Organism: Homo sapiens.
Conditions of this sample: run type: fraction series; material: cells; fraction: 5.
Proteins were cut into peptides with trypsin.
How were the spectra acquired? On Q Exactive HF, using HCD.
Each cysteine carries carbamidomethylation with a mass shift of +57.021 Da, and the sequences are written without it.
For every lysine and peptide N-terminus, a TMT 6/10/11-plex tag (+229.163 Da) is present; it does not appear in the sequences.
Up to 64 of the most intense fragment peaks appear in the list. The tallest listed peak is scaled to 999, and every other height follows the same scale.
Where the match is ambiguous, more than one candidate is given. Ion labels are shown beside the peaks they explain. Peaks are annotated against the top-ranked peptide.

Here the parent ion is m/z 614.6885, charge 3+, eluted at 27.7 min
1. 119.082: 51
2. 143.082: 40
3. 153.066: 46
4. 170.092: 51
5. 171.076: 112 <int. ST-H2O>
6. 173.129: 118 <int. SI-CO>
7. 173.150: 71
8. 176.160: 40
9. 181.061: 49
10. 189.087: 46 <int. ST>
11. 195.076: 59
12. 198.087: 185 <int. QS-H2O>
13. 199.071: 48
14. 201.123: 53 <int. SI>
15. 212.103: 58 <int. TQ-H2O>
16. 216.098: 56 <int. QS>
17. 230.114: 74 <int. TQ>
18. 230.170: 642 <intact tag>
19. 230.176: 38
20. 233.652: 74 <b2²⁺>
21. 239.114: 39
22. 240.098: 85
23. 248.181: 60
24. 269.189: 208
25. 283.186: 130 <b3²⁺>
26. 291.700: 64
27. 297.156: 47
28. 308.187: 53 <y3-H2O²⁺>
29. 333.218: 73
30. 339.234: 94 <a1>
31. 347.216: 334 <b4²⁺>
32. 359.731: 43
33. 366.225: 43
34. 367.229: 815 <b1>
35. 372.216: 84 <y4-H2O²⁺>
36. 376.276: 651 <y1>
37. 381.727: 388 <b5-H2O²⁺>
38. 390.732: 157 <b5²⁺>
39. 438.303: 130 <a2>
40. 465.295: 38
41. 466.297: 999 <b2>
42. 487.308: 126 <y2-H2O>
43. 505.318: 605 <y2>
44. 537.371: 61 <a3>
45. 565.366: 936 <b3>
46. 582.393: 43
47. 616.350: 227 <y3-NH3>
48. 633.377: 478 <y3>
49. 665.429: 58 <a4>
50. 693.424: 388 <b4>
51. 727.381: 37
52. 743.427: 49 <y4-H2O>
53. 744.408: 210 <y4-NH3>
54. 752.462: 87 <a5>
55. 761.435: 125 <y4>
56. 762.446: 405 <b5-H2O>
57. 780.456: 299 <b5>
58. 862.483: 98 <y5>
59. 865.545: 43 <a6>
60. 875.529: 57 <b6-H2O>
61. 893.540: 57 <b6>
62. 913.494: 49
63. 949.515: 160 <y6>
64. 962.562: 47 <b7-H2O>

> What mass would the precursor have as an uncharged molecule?
1841.044 Da, which is the difference m/z − 1.00728 multiplied by 3.

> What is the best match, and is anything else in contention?
1. HVVQSISTQQEK [99%]

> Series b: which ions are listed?
b1, b2, b3, b4, b5 and b6.

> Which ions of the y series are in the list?
y1, y2, y3, y4, y5 and y6.